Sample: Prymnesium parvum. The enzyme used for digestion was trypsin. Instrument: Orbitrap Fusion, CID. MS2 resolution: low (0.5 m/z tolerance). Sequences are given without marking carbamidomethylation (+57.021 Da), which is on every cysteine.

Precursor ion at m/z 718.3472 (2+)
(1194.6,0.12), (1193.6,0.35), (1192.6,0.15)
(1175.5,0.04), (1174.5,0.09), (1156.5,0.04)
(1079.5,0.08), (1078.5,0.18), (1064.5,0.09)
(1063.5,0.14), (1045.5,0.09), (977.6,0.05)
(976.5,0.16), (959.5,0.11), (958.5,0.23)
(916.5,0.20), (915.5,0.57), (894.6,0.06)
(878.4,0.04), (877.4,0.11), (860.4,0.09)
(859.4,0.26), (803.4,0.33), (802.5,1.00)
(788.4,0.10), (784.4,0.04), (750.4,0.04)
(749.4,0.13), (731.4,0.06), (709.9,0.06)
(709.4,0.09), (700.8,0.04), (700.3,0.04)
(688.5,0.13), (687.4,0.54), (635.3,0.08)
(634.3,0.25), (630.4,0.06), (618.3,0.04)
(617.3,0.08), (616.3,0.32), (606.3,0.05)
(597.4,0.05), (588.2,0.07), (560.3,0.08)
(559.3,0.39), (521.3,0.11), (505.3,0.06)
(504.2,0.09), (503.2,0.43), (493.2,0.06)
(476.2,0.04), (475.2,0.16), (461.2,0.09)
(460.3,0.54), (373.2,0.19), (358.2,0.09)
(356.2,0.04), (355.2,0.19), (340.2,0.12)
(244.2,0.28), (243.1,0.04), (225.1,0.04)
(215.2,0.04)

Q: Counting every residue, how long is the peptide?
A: 13 residues.

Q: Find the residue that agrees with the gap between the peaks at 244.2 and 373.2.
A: The residue mass of glutamate (E) is 129.0, which matches the gap of 129.0.

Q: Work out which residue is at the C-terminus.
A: K = lysine.

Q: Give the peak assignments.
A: 244.2 -> y(2), 373.2 -> y(3), 460.3 -> y(4), 559.3 -> y(5), 630.4 -> y(6), 687.4 -> y(7), 802.5 -> y(8), 915.5 -> y(9), 1078.5 -> y(10), 1193.6 -> y(11), 597.4 -> y(11)^2, 243.1 -> b(2), 358.2 -> b(3), 521.3 -> b(4), 634.3 -> b(5), 749.4 -> b(6), 877.4 -> b(8), 976.5 -> b(9), 1063.5 -> b(10), 1192.6 -> b(11), 355.2 -> y(3)-H2O, 784.4 -> y(8)-H2O, 225.1 -> b(2)-H2O, 340.2 -> b(3)-H2O, 503.2 -> b(4)-H2O, 616.3 -> b(5)-H2O, 731.4 -> b(6)-H2O, 788.4 -> b(7)-H2O, 859.4 -> b(8)-H2O, 958.5 -> b(9)-H2O, 1045.5 -> b(10)-H2O, 1174.5 -> b(11)-H2O, 215.2 -> a(2), 493.2 -> a(4), 606.3 -> a(5), 709.4 -> precursor-H2O^2, 461.2 -> y(4) 13C, 504.2 -> b(4)-H2O 13C, 560.3 -> y(5) 13C, 617.3 -> b(5)-H2O 13C, 635.3 -> b(5) 13C, 688.5 -> y(7) 13C, 750.4 -> b(6) 13C, 803.4 -> y(8) 13C, 860.4 -> b(8)-H2O 13C, 878.4 -> b(8) 13C, 916.5 -> y(9) 13C, 959.5 -> b(9)-H2O 13C, 977.6 -> b(9) 13C, 1064.5 -> b(10) 13C, 1079.5 -> y(10) 13C, 1194.6 -> y(11) 13C

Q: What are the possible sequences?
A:
1) ELDYLDGAVSEPK (firm)

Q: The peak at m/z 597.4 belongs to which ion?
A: The annotation at m/z 597.4 is y(11)^2, which stands for the last 11 residues (DYLDGAVSEPK), charge 2+.

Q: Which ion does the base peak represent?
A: mz=802.5; ion=y(8); description=the last 8 residues (DGAVSEPK), charge 1+

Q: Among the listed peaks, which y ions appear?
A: y2, y3, y4, y5, y6, y7, y8, y9, y10 and y11.